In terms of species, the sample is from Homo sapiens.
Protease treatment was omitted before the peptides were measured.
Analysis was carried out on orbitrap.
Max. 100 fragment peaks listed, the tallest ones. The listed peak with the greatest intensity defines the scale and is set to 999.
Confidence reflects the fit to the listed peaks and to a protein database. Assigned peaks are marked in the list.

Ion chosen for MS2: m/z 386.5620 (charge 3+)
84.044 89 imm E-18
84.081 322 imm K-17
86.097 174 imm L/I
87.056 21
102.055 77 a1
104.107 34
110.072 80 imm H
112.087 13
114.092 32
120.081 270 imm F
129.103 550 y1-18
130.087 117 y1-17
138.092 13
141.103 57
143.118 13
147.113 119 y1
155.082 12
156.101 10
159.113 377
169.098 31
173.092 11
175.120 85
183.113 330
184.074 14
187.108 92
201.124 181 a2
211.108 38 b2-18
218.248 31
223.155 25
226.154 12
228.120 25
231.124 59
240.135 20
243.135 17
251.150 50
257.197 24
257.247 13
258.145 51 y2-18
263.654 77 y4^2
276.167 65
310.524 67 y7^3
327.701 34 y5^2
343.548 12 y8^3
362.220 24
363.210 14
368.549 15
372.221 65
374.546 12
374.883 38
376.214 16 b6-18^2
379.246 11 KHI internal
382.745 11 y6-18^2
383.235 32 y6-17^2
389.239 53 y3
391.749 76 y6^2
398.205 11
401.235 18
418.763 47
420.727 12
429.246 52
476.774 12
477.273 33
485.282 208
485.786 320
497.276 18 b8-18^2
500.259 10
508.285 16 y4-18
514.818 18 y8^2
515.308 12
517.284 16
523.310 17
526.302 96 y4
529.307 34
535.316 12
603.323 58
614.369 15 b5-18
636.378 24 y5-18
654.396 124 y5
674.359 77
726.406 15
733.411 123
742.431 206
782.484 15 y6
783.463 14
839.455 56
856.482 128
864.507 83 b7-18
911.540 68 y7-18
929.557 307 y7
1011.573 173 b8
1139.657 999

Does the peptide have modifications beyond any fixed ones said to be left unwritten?
No, none.

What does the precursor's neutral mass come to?
Subtract 1.00728 from the m/z and multiply the result by 3: 1156.664 Da.

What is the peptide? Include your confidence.
EVFKKHIEK
Probability: 0.99